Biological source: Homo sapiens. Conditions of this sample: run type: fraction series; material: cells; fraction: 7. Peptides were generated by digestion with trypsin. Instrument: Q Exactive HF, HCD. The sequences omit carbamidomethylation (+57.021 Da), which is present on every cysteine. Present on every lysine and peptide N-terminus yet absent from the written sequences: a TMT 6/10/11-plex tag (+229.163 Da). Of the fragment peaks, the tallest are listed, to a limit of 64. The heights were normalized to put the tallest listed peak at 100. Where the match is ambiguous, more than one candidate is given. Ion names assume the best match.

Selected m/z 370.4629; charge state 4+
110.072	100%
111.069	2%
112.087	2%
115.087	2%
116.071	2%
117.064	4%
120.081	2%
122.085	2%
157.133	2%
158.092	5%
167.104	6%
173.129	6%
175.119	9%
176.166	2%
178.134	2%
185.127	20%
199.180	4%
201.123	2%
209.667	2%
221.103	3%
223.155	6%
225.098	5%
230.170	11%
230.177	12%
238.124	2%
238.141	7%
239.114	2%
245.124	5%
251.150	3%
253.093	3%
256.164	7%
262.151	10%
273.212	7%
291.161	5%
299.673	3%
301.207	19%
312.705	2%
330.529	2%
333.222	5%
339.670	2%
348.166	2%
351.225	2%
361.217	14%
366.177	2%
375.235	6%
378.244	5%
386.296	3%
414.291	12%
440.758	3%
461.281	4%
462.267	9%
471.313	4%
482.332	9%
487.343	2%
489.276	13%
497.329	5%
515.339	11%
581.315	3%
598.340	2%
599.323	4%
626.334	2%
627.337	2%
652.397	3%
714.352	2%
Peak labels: 175.119 y1; 262.151 y2; 375.235 y3; 462.267 y4; 599.323 y5; 714.352 y6; 301.207 b1; 414.291 b2; 515.339 b3; 652.397 b4; 440.758 b6^2+; 158.092 y1-NH3; 245.124 y2-NH3; 581.315 y5-H2O; 291.161 y5-H2O^2+; 497.329 b3-H2O; 273.212 a1; 386.296 a2; 487.343 a3; 173.129 internal SL-CO; 201.123 internal SL; 221.103 internal TH-H2O; 223.155 internal HI-CO; 225.098 internal HS; 239.114 internal TH; 251.150 internal HI; 253.093 internal DH; 366.177 internal HID; 110.072 H immonium; 112.087 R-NH3 immonium; 230.170 whole tag
First choice: ALTHIDHSLSR
Estimated confidence: 99%
Alternatives: none close
Modified residues: only the fixed ones
Elemental formula: C61[13C]4H108N19[15N]O19
Precursor mass error: +1.4 ppm
Matched intensity: 64%
Protein match: Methionine--tRNA ligase, cytoplasmic (MARS1, P56192)
Location: 120-130
Protein's organism: Homo sapiens
Observed mass: 1477.822 Da